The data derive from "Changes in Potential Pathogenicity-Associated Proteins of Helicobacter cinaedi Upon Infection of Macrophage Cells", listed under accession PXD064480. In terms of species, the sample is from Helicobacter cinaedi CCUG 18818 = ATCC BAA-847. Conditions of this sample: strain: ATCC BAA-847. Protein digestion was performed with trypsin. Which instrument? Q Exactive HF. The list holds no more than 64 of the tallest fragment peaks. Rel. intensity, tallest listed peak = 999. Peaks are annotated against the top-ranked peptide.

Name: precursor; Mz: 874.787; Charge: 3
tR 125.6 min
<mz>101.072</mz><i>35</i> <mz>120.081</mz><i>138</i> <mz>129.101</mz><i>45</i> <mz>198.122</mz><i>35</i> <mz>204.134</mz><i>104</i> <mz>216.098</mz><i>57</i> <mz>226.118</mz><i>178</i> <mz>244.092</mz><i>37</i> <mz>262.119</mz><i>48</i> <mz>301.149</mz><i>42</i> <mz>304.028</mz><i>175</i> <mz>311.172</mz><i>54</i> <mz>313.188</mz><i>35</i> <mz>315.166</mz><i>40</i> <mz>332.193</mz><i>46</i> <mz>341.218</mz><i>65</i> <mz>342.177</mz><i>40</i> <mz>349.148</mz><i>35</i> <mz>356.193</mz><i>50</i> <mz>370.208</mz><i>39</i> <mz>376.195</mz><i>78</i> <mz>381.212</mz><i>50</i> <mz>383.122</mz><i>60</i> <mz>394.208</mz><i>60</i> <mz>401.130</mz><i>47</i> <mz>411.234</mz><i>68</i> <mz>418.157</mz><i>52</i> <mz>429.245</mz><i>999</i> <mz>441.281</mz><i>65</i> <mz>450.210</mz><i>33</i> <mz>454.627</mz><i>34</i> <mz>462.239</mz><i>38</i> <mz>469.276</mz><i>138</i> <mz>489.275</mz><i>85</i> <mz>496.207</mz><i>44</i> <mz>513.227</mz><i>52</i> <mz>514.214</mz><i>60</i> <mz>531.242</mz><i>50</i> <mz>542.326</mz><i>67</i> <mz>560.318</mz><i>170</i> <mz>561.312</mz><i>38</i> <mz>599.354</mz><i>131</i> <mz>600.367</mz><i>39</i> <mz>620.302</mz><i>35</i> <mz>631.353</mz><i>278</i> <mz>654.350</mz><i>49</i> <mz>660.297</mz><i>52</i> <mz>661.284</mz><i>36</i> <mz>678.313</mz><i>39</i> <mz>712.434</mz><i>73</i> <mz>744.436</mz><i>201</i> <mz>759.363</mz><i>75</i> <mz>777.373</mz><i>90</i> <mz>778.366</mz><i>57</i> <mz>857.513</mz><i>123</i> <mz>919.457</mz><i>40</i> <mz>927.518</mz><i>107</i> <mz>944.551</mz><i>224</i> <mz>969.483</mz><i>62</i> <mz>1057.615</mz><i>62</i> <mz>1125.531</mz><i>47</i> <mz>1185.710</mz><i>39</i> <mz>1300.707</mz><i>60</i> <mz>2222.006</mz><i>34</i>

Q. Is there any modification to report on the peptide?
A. No, nothing to report.

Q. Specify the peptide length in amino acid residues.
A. It has 25 residues.

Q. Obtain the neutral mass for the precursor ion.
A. It is 2621.339 Da, since (m/z − 1.00728) × 3 gives that value.

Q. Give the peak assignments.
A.
m/z 429.245: y4+
m/z 226.118: int PQ
m/z 120.081: imm(F)
m/z 599.354: y6+
m/z 927.518: y9+
m/z 204.134: y2+
m/z 777.373: b7+
m/z 759.363: b7-H2O+
m/z 712.434: y7+
m/z 411.234: y4-H2O+
m/z 542.326: y5+
m/z 514.214: b5-NH3+
m/z 216.098: b2+
m/z 513.227: b5-H2O+
m/z 418.157: b4+
m/z 660.297: b6-H2O+
m/z 531.242: b5+
m/z 262.119: int FN
m/z 401.130: b4-NH3+
m/z 1125.531: b10+
m/z 332.193: y3+
m/z 129.101: y1-H2O+
m/z 315.166: y3-NH3+
m/z 678.313: b6+
m/z 661.284: b6-NH3+
m/z 101.072: a1+
m/z 198.122: int PQ-CO
m/z 349.148: int SFN

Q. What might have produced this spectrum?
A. QSDSIFVSFNLADSALSQLGIPQGK
Confidence: 99%
Next best: none found
Probable second peptide in the scan: IAQGVPTGIGLDSIDQLSLLAALNSR [z=3] - b3+ 313.188, b4+ 370.208, y3+ 376.195, b5+ 469.276, y4+ 489.275, y5+ 560.318, y6+ 631.353, y7+ 744.436, y9+ 944.551